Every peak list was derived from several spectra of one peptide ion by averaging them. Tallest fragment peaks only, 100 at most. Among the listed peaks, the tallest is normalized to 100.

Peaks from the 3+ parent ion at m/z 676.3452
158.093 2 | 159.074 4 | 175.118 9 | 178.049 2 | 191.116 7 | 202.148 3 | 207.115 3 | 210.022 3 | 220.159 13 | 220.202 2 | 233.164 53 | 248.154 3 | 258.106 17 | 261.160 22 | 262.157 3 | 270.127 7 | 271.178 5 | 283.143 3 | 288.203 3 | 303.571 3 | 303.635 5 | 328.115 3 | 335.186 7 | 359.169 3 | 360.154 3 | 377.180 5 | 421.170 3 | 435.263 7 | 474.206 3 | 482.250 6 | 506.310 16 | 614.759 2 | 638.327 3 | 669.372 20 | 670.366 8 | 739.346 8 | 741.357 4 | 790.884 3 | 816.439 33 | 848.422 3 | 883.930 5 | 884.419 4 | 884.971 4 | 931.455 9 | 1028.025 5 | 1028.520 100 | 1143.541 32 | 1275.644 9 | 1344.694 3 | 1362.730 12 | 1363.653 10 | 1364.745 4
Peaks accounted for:
175.12  y(1)
288.20  y(2)
435.26  y(3)
506.31  y(4)
669.37  y(5)
335.19  y(5)++
816.44  y(6)
931.46  y(7)
1028.52  y(8)
1143.54  y(9)
1275.64  y(10)
638.33  y(10)++
1362.73  y(11)
790.88  y(13)++
848.42  y(14)++
883.93  y(15)++
261.16  b(2)
158.09  y(1)-NH3
271.18  y(2)-NH3
1344.69  y(11)-H2O
233.16  a(2)
202.15  SK[+4.0251]-H2O internal
220.16  SK[+4.0251] internal
248.15  K[+4.0251]D internal
258.11  ADA internal
328.12  DPD internal
360.15  PDF internal
421.17  DAFS internal
482.25  FSK[+4.0251]D internal
670.37  y(5) isotope
884.42  y(15)++ isotope
Leading candidate: LFADAFSK[+4.0251]DPDFYAFIR (99%)
Monoisotopic mass: 2026.0138 Da
Cleavages seen: 14 of 16
Taxon: Escherichia coli
Residues the ladder does not order: L1-F2, A5-F6

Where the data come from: Sample organism: Escherichia coli. Fragmentation mode: HCD.